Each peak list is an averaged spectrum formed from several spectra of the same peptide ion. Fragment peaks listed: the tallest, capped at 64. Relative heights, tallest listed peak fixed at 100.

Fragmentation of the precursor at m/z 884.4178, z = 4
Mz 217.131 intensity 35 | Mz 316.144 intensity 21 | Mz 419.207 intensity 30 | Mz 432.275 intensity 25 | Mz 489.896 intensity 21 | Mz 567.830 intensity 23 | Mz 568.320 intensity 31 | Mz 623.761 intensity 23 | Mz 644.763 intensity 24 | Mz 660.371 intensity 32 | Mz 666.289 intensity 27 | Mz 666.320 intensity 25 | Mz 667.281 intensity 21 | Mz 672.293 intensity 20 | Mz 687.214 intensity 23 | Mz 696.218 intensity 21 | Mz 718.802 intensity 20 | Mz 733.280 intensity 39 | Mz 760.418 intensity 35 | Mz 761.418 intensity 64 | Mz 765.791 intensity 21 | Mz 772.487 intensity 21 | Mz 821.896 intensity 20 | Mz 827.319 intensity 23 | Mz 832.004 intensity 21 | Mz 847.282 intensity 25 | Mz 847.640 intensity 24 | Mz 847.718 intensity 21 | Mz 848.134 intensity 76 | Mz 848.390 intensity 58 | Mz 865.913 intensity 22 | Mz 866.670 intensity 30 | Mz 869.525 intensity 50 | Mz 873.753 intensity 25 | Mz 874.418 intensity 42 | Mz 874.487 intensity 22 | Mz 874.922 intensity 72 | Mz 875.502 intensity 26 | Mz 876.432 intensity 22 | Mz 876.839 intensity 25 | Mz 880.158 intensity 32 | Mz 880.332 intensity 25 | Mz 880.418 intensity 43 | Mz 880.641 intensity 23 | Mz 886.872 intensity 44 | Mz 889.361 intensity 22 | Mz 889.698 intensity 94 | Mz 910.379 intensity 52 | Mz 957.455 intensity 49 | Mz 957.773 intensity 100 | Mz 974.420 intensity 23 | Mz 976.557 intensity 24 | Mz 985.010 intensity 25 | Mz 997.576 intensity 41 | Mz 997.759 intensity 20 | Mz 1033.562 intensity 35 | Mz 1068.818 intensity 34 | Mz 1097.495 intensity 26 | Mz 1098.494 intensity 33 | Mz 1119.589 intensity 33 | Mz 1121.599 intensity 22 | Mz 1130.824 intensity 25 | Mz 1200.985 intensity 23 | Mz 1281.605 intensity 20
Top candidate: FPSGNYPSSEGNESDHLVHWC[Carbamidomethyl]HGAPGVALTLAK 90%
Modified residues: carbamidomethylation on C21 | Molecular formula: C156H228N44O49S | Theoretical neutral mass: 3533.6423 Da | Matched intensity: 22% | Cleavages seen: 9 of 32 | Order taken from the database: S3-Y6, P7-C21, G23-A24, G26-L29, L31-K33
Marked peaks: 217.131 -> a2 | 432.275 -> y4 | 567.830 -> y12^2+ | 666.289 -> b6 | 667.281 -> b6 13C | 772.487 -> y8 | 847.640 -> y32^4+ | 869.525 -> y9 | 880.158 -> p-NH3^4+ | 880.418 -> p-NH3^4+ 13C | 889.361 -> b24^3+ | 997.576 -> y11 | 1068.818 -> b30^3+ | 1097.495 -> y31^3+ | 1200.985 -> b21^2+

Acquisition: Origin (species): Zea mays. MS/MS fragmentation: CID.